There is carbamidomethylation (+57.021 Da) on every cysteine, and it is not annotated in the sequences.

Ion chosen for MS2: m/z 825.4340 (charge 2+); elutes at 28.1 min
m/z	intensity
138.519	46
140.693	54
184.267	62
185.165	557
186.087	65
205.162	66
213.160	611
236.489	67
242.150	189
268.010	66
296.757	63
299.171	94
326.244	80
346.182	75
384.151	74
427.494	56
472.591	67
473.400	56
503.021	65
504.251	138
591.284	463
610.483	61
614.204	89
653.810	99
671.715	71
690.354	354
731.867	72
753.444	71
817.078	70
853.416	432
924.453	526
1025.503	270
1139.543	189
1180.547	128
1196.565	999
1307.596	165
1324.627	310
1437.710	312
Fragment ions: 346.18 is y3, 504.25 is y5, 591.28 is y6, 690.35 is y7, 853.42 is y8, 924.45 is y9, 1025.50 is y10, 1139.54 is y11, 1196.57 is y12, 1324.63 is y13, 1437.71 is y14, 213.16 is b2, 326.24 is b3, 1307.60 is y13-NH3, 653.81 is y13-H2O^2+, 185.17 is a2, 186.09 is internal-QG, 242.15 is internal-LQ, 299.17 is internal-LQG
Candidates:
  VILQGNTAYVSGTGNR (0.99)
Mass error: +0.1 ppm | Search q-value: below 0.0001 | Protein match: Conserved repeat domain protein (Fjoh_2687, A5FGF2) | Location: 796-811 | Taxon: Flavobacterium johnsoniae | Precursor neutral mass: 1648.853 Da | Order not fixed by the main ion series: V1-I2, G12-T13, G14-R16

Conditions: The sample under study is from Flavobacterium johnsoniae UW101. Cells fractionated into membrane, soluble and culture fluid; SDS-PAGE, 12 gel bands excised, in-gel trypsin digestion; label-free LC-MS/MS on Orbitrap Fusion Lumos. Sample conditions: strain: UW101; extract: SDS-PAGE gel bands, trypsin digest. Proteolysis was carried out with trypsin. The instrument was Orbitrap Fusion Lumos.